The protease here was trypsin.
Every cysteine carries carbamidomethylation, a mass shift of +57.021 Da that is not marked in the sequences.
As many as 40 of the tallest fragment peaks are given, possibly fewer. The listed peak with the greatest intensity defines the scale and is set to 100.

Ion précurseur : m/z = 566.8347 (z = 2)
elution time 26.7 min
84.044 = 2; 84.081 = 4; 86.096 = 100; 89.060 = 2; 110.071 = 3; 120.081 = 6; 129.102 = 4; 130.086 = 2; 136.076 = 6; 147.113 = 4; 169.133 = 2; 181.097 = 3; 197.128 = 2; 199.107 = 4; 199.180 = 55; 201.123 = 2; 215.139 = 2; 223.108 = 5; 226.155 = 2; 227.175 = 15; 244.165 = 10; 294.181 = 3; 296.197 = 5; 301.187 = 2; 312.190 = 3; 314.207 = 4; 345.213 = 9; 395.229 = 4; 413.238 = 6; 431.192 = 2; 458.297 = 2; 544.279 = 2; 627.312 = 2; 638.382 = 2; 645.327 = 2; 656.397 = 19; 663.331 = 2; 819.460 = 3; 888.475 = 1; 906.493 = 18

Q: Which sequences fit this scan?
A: LISYPTITPK (very high)

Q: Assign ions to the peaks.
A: 84.081 [K-NH3 immonium]; 86.096 [L/I immonium]; 129.102 [y1-H2O]; 130.086 [y1-NH3]; 136.076 [Y immonium]; 147.113 [y1]; 181.097 [int PT-H2O]; 197.128 [int TI-H2O]; 199.107 [int PT]; 199.180 [a2]; 201.123 [int IS]; 215.139 [int TI]; 226.155 [y2-H2O]; 227.175 [b2]; 244.165 [y2]; 294.181 [int PTI-H2O]; 296.197 [b3-H2O]; 312.190 [int PTI]; 314.207 [b3]; 345.213 [y3]; 413.238 [int PTIT]; 458.297 [y4]; 638.382 [y6-H2O]; 656.397 [y6]; 819.460 [y7]; 888.475 [y8-H2O]; 906.493 [y8]

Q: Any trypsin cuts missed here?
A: Zero.

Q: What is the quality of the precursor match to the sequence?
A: Compared with the calculated m/z (566.8343), the error amounts to +0.8 ppm.

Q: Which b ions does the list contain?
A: b2 and b3.